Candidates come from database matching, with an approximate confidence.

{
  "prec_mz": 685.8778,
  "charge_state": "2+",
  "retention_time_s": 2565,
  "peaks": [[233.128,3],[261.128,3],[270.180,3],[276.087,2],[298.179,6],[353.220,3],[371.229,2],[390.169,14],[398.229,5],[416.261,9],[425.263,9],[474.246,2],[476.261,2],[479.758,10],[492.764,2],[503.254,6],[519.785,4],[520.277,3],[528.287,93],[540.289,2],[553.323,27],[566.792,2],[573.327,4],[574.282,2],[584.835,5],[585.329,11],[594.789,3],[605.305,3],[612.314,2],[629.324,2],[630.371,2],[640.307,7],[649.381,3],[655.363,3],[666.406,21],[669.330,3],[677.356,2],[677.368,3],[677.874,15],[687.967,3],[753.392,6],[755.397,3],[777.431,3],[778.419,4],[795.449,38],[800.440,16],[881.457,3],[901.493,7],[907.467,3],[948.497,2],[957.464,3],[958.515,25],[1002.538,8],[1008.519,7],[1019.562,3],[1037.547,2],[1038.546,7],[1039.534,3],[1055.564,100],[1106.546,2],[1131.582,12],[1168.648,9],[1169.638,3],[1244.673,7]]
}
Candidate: TTIPYEIHIQR, 0.99
PTMs: none | Precursor error: +4.1 ppm | Matched intensity: 69% | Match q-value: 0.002 | Stretches of unproven order: I9-R11
Annotation: 1055.56 (y8); 528.29 (y8^2); 795.45 (y6); 553.32 (y4); 958.52 (y7); 666.41 (y5); 390.17 (int PYE); 479.76 (y7^2); 1168.65 (y9); 416.26 (y3); 1038.55 (y8-NH3); 640.31 (int PYEIH); 298.18 (b3-H2O); 503.25 (int IPYE); 753.39 (int PYEIHI); 584.84 (y9^2); 398.23 (y6^2); 778.42 (y6-NH3); 649.38 (y5-NH3); 777.43 (y6-H2O); 1037.55 (y8-H2O); 677.36 (parent-NH3^2)

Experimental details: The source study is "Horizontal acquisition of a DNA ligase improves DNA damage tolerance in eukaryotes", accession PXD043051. Sample species: Adineta vaga. Recorded for this sample: material: whole animal soluble protein extract. The enzyme used for digestion was trypsin. The experiment used timsTOF Pro as its mass spectrometer.